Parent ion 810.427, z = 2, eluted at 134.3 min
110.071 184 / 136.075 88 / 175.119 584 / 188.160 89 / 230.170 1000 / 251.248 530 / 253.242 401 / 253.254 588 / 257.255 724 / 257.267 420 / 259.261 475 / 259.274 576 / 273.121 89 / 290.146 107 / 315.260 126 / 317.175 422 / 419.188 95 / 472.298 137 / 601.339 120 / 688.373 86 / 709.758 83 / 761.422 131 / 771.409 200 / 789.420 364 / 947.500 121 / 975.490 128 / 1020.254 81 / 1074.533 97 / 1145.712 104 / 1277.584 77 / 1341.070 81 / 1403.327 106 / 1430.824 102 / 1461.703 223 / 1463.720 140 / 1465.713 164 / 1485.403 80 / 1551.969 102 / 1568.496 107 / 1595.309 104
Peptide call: (tmt)-IEESTWIIEDR (99%)
PTMs: a TMT 6/10/11-plex tag on the N-terminus | Theoretical neutral mass: 1618.8405 Da | Matched intensity: 35% | Bond coverage: 8 of 10 | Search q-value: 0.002 | Taxon: Mytilus galloprovincialis | Precursor neutral mass: 1618.839 Da | Residues the ladder does not order: I1-E2
Fragment ions:
175.119 y1
230.170 tag ion
273.121 y2-NH3
290.146 y2
315.260 a1
419.188 y3
472.298 b2
601.339 b3
688.373 b4
761.422 a5
771.409 b5-H2O
789.420 b5
947.500 a6
975.490 b6

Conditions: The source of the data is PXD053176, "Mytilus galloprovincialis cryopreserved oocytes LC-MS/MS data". Species: Mytilus galloprovincialis. Experimental condition: material: oocytes; multiplexed conditions: seawater control, DMSO 1.5 M, ethylene glycol 1.5 M, each cryoprotectant with flash freezing or monitored slow freezing; fraction: 3. Enzymatic digestion was performed using trypsin. Instrument = LTQ Orbitrap Elite.